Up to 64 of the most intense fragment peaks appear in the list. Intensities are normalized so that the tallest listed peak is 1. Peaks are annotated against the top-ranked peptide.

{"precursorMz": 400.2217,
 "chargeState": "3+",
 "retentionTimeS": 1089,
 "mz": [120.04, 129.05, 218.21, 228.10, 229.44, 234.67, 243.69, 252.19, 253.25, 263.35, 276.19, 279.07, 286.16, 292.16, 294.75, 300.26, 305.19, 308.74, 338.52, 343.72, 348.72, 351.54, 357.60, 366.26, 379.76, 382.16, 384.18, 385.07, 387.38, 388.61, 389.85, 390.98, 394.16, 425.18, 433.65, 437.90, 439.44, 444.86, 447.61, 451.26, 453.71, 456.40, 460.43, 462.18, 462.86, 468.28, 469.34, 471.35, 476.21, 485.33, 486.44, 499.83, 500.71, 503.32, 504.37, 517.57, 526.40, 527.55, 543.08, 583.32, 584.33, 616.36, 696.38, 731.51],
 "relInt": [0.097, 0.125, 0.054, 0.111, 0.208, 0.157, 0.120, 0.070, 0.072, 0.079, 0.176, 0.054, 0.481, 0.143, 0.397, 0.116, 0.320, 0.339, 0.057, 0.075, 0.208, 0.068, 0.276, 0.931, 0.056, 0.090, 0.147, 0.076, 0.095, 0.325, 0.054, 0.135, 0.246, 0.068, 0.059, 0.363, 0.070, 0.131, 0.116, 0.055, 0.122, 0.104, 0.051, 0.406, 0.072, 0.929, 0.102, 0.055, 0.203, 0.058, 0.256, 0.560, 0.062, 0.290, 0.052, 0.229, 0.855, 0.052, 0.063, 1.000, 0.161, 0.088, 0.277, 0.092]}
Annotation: 583.32: y(5), 366.26: b(6) 2+, 468.28: y(4), 526.40: y(9) 2+, 462.18: y(8) 2+, 308.74: b(5) 2+, 305.19: y(3), 503.32: b(4), 696.38: y(6), 348.72: y(6) 2+, 276.19: b(2), 584.33: y(5) isotope, 234.67: y(4) 2+, 292.16: y(5) 2+, 447.61: b(7) 2+, 469.34: y(4) isotope, 120.04: imm(F), 731.51: b(6), 616.36: b(5), 252.19: b(4) 2+, 485.33: b(4)-H2O, 451.26: y(4)-NH3, 218.21: y(2), 504.37: b(4) isotope
What it could be:
1. FKVQLDYSAK [very high]
Formula: C56H87N13O16
Calculated monoisotopic mass: 1197.6394 Da
Share of listed intensity explained: 54%
Neutral mass: 1197.643 Da
Order taken from the database: V3-Q4, A9-K10

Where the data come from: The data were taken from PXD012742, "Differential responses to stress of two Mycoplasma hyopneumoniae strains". The study's record names Mesomycoplasma hyopneumoniae J and Mesomycoplasma hyopneumoniae 7448. The sample: strain: 7448; treatment: control (no stress). Cleavage enzyme: trypsin. Mass spectrometer: LTQ Orbitrap Elite. Fragmentation method: CID. Fragments were measured at unit resolution, so match them within 0.5 m/z.